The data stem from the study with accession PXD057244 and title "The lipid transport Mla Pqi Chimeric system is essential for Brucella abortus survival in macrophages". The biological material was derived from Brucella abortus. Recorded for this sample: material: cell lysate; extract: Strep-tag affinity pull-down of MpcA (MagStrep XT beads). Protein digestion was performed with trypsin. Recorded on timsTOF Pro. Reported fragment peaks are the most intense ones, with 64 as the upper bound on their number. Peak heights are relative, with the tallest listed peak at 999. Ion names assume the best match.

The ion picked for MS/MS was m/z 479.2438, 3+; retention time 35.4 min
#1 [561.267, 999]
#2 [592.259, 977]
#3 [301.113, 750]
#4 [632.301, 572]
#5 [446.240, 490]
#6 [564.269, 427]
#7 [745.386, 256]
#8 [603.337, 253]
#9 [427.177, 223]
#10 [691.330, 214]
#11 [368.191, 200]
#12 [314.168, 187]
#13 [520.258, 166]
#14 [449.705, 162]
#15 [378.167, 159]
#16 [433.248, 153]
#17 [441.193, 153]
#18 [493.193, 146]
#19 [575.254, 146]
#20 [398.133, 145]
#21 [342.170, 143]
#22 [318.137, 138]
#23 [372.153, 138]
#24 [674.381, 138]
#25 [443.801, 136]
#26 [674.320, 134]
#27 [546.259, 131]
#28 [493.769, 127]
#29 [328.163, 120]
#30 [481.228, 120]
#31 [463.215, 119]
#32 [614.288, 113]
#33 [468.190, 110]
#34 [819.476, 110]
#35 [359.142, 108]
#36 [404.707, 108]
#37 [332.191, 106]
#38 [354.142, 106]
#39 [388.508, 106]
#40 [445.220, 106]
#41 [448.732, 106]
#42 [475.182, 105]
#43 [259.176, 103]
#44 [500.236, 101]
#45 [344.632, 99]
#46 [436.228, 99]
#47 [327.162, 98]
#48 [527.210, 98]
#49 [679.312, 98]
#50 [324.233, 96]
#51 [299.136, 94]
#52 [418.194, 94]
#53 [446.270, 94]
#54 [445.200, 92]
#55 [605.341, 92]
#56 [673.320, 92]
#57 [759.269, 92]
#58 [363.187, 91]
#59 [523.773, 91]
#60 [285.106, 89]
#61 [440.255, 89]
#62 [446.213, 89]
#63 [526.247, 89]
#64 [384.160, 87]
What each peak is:
| m/z | ion |
|---|---|
| 332.191 | y_3 +ANK |
| 446.240 | y_5 +GG |
| 561.267 | y_6 +D |
| 632.301 | y_7 +A |
| 745.386 | y_8 +L |
| 378.167 | b_3 +TEF |
| 493.193 | b_4 +D |
| 592.259 | b_5 +V |
| 691.330 | b_6 +V |
| 614.288 | y_7-H2O |
| 475.182 | b_4-H2O |
| 673.320 | b_6-H2O |
| 564.269 | a_5 |
| 301.113 | int(ADGG) |
Plausible peptides: {"TEFDVVLADGGANK": "99%"}
Modified residues: none | Molecular formula: C62H98N16O23 | Calculated mass: 1434.6991 Da | Error: +7.3 ppm | Share of listed intensity explained: 47% | Cleavages seen: 8 of 13 | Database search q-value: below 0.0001 | Protein's organism: Brucella abortus